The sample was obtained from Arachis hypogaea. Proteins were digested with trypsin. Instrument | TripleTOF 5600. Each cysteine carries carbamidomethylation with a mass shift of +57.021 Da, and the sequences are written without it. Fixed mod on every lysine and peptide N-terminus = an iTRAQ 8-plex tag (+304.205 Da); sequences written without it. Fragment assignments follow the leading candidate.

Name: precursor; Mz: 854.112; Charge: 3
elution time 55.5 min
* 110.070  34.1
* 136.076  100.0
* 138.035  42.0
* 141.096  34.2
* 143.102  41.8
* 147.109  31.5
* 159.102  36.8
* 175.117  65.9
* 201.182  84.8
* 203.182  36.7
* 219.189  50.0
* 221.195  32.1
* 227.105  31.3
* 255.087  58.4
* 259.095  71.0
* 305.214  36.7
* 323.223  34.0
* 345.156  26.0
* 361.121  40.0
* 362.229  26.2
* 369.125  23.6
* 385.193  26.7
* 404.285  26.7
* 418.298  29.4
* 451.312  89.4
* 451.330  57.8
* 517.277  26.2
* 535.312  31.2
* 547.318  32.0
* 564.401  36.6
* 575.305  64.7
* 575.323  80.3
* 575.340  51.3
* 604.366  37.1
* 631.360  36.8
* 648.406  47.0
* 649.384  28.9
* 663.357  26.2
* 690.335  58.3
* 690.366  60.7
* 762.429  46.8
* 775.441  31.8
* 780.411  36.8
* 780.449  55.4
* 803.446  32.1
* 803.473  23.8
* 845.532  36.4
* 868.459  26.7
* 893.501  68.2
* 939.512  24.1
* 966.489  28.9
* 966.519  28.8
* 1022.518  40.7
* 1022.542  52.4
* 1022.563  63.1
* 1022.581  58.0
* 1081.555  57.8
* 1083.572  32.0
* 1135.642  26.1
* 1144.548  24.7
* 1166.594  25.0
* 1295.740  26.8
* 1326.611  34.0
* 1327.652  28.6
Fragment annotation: y1 +R (175.117) | y5 (575.323) | y6 +N(+0.98) (690.335) | y8 +YI (966.489) | y11 +NMD (1326.611) | b1 +G (362.229) | b4 +LSS (649.384) | b5 +M (780.411) | b6 +I (893.501) | b7 +E (1022.542) | b8 +I (1135.642) | b4-H2O (631.360) | int VNM (345.156) | immonium Y (136.076)
Proposed sequence: GLSSMIEIVNMDYIN(+0.98)TAVER
Assignment confidence: secure
PTMs: deamidation on N15
Molecular formula: C103[13C]7H182N27[15N]O37S2
Theoretical neutral mass: 2559.2867 Da
Backbone bonds with an ion: 11 of 19
Neutral mass: 2559.314 Da